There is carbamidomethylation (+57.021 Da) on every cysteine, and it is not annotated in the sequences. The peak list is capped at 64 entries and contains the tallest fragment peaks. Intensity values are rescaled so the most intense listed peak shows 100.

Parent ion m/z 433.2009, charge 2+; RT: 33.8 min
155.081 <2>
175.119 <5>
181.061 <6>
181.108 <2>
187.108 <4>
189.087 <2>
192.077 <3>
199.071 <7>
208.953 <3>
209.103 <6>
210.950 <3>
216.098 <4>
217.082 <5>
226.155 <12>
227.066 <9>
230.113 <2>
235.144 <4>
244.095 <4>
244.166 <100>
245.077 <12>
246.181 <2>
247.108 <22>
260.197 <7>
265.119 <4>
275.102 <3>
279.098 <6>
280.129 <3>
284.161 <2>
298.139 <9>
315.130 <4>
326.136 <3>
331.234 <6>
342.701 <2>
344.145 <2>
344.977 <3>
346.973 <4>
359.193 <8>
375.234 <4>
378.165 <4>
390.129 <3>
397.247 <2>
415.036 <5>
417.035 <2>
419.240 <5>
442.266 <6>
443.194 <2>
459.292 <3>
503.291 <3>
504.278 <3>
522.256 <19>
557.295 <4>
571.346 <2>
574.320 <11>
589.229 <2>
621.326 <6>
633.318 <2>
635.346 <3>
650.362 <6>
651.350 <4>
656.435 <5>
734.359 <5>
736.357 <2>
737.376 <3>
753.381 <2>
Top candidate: EDVYDPK
Posterior probability: 99%
Other candidates: none
Chemical formula: C38H56N8O15
Theoretical neutral mass: 864.3865 Da
Precursor error: +0.8 ppm
Backbone bonds with an ion: 5 of 6
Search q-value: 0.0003
Source protein: Putative carboxymethylenebutenolidase (aq_1997, O67802)
Species: Aquifex aeolicus
Observed mass: 864.387 Da
Matched peaks:
217.082: a2
226.155: y2-H2O
227.066: b2-H2O
244.166: y2
245.077: b2
279.098: int(YD)
326.136: b3-H2O
344.145: b3
359.193: y3
378.165: int(DVY)
522.256: y4
621.326: y5
736.357: y6

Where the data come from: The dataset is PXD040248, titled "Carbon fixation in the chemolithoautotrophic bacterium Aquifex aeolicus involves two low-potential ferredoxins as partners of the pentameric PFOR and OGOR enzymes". Origin (species): Aquifex aeolicus. Conditions of this sample: strain: VF5; material: cells; medium: SME mineral medium with thiosulfate under H2/CO2; time: late exponential phase; extract: total protein extract (5% SDS), S-Trap digestion. Protease for the digest: trypsin. Instrument: Q Exactive (fragmentation by HCD).